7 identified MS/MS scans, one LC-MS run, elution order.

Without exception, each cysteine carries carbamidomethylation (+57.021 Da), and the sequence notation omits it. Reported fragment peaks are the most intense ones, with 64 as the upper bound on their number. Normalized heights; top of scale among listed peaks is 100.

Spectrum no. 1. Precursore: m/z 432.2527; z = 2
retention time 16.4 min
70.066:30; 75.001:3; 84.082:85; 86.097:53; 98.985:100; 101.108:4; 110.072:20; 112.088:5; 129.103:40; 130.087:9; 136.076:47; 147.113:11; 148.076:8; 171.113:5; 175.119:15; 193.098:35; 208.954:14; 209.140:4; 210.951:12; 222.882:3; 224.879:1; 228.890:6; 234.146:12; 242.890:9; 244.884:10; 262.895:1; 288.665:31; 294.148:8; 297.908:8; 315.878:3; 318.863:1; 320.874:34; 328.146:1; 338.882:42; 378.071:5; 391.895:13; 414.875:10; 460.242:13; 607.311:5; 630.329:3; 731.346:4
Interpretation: KKFPESK
Confidence: 90%
Peak identities:
84.082 → imm. K-NH3
129.103 → y1-H2O
70.066 → imm. P
460.242 → y4
234.146 → y2
147.113 → y1
130.087 → y1-NH3
607.311 → y5
101.108 → a1

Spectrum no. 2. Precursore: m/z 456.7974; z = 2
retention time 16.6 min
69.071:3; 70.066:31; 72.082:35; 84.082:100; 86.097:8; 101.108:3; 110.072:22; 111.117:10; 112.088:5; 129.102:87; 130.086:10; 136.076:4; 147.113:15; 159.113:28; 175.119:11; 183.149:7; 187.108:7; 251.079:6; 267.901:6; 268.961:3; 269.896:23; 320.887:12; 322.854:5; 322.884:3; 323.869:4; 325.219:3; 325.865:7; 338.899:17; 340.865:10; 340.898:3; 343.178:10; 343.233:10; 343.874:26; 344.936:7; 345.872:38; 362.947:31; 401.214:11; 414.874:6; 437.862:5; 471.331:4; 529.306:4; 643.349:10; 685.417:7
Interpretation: KVVDKPVK
Confidence: 98%
Peak identities:
84.082 → imm. K-NH3
129.102 → y1-H2O
72.082 → imm. V
70.066 → imm. P
147.113 → y1
343.233 → y3
130.086 → y1-NH3
685.417 → y6
471.331 → y4
101.108 → a1

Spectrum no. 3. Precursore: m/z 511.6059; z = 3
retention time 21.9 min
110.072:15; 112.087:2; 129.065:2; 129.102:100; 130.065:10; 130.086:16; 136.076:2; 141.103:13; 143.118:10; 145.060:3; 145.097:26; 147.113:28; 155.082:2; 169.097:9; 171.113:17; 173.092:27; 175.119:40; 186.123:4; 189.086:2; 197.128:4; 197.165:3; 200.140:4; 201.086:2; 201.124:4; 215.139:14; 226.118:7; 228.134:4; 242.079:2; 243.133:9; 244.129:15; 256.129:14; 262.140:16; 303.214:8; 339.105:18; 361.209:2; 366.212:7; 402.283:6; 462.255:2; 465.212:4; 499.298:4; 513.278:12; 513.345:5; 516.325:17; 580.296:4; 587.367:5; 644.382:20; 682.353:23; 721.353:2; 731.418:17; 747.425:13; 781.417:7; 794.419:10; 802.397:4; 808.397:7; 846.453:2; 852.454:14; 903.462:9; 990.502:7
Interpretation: KLEATSGDSGANVKR
Confidence: 99%
Peak identities:
175.119 → y1
644.382 → y6
731.418 → y7
516.325 → y4
903.462 → y9
303.214 → y2
990.502 → y10
366.212 → y7 2+
402.283 → y3
587.367 → y5
802.397 → b8
499.298 → y4-NH3
465.212 → b10-NH3 2+
112.087 → imm. R-NH3
846.453 → y8

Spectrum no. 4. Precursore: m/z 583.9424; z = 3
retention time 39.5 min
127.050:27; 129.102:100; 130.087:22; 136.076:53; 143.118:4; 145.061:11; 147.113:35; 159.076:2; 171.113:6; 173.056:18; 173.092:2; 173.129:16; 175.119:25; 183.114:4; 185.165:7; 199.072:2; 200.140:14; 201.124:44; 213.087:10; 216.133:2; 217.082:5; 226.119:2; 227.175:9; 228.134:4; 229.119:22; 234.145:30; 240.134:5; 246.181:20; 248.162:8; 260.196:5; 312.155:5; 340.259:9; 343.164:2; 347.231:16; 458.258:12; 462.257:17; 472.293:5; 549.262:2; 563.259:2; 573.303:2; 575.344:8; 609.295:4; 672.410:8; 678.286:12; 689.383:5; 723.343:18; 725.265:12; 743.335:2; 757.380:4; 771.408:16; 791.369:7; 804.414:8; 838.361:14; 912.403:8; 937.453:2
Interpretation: GDSGLKDGSEDNLDLSK
Confidence: 99%
Peak identities:
129.102 → y1-H2O
147.113 → y1
234.145 → y2
130.087 → y1-NH3
173.056 → b2
462.257 → y4
347.231 → y3
145.061 → a2
804.414 → y7
575.344 → y5
689.383 → y6
216.133 → y2-H2O
343.164 → int. DNL

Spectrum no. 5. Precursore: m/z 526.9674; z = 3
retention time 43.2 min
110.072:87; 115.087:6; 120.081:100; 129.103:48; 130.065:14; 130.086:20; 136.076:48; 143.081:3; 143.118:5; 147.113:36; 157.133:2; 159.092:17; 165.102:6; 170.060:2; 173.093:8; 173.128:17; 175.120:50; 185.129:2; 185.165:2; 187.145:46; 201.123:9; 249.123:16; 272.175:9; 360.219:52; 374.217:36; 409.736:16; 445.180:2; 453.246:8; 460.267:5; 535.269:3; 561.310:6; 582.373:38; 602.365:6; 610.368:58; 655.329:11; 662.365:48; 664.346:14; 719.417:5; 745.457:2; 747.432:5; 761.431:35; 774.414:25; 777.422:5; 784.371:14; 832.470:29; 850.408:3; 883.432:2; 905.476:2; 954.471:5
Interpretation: AATRPIHAVTTWVR
Confidence: 99%
Peak identities:
110.072 → imm. H
610.368 → b6
175.120 → y1
662.365 → y5
582.373 → a6
374.217 → b7 2+
761.431 → y6
832.470 → y7
173.128 → int. VT-CO
159.092 → imm. W
409.736 → b8 2+
201.123 → int. VT
173.093 → int. AT
561.310 → y4
115.087 → a2
460.267 → y3
747.432 → b7
143.081 → b2

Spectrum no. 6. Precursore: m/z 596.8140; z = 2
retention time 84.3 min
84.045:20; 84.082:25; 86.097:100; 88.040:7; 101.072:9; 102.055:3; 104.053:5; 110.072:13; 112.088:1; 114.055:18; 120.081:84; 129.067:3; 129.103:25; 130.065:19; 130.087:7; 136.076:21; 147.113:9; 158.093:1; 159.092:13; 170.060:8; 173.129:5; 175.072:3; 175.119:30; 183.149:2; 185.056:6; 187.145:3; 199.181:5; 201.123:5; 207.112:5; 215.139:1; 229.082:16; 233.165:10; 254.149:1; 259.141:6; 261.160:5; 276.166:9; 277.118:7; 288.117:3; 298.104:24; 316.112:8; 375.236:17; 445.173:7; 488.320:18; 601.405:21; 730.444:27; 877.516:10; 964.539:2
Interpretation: (ac)-ADSFELIVTR
Confidence: 99%
Peak identities:
86.097 → imm. L/I
120.081 → imm. F
175.119 → y1
730.444 → y6
298.104 → b3-H2O
601.405 → y5
84.045 → imm. E-H2O
488.320 → y4
114.055 → b1
375.236 → y3
229.082 → b2
877.516 → y7
276.166 → y2
316.112 → b3
88.040 → imm. D
277.118 → int. FE
445.173 → b4-H2O
259.141 → y2-NH3
201.123 → int. VT
173.129 → int. VT-CO
102.055 → imm. E
288.117 → a3
964.539 → y8
158.093 → y1-NH3
112.088 → imm. R-NH3

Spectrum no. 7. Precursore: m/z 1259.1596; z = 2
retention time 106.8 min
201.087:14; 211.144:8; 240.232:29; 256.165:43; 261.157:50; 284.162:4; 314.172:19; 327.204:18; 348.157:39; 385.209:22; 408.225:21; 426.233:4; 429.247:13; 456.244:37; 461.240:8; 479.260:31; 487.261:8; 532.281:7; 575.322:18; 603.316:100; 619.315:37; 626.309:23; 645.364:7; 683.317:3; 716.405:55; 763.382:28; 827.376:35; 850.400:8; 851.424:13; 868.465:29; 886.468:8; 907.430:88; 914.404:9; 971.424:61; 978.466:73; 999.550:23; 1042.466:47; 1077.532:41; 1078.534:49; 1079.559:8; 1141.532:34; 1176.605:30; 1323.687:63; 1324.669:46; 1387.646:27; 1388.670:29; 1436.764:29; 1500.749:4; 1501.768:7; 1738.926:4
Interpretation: AALAEFISTLIFVVAGSGSGM(ox)AFNK
Confidence: 99%
Peak identities:
603.316 → b6
907.430 → y10-CH4SO
978.466 → y11-CH4SO
971.424 → y10
716.405 → b7
261.157 → y2
1078.534 → y12-CH4SO isotope
1042.466 → y11
256.165 → b3
1077.532 → y12-CH4SO
348.157 → int. AEF
456.244 → b5
827.376 → y8
1141.532 → y12
479.260 → y4
1176.605 → y13-CH4SO
1436.764 → y15-CH4SO
1387.646 → y14
999.550 → b10-H2O
385.209 → int. ALAE
408.225 → y3
314.172 → int. LAE
327.204 → b4
575.322 → a6
201.087 → int. AE
914.404 → y9
886.468 → b9-H2O
461.240 → int. LAEF
1500.749 → y15
683.317 → y6

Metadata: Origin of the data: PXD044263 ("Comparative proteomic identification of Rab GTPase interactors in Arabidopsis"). The sample material stems from Arabidopsis thaliana. Sample conditions: strain: Col-0; material: roots; treatment: naphthyl acetic acid; dose: 5 µM; time: 3 days after treatment (17 days growth); medium: 0.3x Murashige and Skoog, 1% sucrose, liquid; extract: anti-GFP co-immunoprecipitation of crosslinked microsomes. The proteins had been digested by trypsin. MS instrument: Q Exactive.